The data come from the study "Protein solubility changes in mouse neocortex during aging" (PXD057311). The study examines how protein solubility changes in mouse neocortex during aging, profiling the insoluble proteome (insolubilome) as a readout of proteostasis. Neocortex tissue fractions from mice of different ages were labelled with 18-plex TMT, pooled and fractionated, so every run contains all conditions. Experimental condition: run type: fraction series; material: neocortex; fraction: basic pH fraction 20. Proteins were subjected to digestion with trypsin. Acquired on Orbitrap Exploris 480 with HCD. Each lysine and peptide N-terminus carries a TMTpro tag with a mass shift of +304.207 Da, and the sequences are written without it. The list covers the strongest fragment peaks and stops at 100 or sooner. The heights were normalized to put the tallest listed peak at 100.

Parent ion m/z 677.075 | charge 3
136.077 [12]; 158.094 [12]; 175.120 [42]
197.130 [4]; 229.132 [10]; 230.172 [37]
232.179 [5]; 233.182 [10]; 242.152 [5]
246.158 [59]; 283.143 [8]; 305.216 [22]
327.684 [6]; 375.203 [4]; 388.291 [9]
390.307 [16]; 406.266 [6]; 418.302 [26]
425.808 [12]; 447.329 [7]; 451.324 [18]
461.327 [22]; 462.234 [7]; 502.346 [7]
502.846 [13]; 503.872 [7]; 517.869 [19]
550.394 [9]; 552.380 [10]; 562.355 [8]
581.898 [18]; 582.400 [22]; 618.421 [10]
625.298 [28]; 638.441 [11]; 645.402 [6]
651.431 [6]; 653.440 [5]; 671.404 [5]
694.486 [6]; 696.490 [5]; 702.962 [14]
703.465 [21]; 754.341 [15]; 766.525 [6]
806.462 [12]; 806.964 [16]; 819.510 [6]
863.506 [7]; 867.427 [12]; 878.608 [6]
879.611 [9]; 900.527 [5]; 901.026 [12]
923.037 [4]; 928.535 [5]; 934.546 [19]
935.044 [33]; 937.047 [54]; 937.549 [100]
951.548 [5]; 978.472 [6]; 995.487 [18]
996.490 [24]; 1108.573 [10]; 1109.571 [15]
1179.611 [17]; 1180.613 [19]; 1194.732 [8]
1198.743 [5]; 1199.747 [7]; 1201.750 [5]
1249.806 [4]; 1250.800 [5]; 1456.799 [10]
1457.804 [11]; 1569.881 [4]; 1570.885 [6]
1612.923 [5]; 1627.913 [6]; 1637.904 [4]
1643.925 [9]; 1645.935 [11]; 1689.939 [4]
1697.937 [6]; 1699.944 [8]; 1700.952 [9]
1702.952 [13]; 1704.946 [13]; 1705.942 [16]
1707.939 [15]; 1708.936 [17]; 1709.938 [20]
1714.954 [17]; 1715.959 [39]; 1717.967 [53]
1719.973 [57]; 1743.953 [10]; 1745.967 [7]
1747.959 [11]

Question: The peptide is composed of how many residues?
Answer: Residue count: 12.

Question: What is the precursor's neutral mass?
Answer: 2028.203 Da, where the mass equals 3 times (m/z − 1.00728).

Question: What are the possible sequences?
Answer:
  IKAIQLEYSEAR (almost certain)

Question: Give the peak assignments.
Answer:
175.120 → y1
246.158 → y2
375.203 → y3
462.234 → y4
625.298 → y5
754.341 → y6
867.427 → y7
995.487 → y8
1108.573 → y9
1179.611 → y10
806.462 → y11++
418.302 → b1
425.808 → b2++
461.327 → b3++
517.869 → b4++
581.898 → b5++
638.441 → b6++
702.962 → b7++
158.094 → y1-NH3
229.132 → y2-NH3
390.307 → a1
671.404 → prec-NH3+++
136.077 → Imm-Y
305.216 → cleaved tag
582.400 → b5++ 13C
703.465 → b7++ 13C
806.964 → y11++ 13C
1180.613 → y10 13C

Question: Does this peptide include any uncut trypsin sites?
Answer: Total missed: 1 (after K2).